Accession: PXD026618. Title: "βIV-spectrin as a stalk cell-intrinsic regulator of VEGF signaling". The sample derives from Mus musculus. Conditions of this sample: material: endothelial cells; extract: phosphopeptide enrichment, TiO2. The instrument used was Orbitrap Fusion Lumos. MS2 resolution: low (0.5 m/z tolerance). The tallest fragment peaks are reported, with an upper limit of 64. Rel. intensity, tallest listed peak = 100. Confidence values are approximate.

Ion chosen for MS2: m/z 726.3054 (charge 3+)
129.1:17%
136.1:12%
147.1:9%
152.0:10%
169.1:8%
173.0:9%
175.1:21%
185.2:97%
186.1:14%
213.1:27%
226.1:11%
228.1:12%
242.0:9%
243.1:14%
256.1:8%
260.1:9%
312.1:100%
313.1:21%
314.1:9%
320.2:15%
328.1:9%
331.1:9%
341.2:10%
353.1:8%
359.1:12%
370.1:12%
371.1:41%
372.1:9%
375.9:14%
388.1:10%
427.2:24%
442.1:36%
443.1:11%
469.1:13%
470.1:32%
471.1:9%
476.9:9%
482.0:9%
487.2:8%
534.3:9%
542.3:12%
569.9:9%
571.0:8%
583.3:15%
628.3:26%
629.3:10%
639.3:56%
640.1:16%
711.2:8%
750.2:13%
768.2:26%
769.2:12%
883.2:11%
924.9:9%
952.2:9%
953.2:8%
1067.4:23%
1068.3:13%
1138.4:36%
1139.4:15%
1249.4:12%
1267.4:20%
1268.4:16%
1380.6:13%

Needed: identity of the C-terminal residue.
R (arginine).

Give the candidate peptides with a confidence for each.
IVQGSDVLEADS[Phospho]DEPDDHR, probability 99%

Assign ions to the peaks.
175.1 y1 | 185.2 a2 | 213.1 b2 | 312.1 y2 | 320.2 y5++ | 341.2 b3 | 427.2 y3 | 442.1 y7++ | 534.3 y9-H3PO4++ | 542.3 y4 | 569.9 y10-H3PO4++ | 583.3 y9++ or b6-NH3 | 639.3 y5 | 640.1 y5 M+1 | 768.2 y6 | 769.2 y6 M+1 | 883.2 y7 | 952.2 y8-H3PO4 | 1067.4 y9-H3PO4 | 1068.3 y9-H3PO4 M+1 | 1138.4 y10-H3PO4 | 1139.4 y10-H3PO4 M+1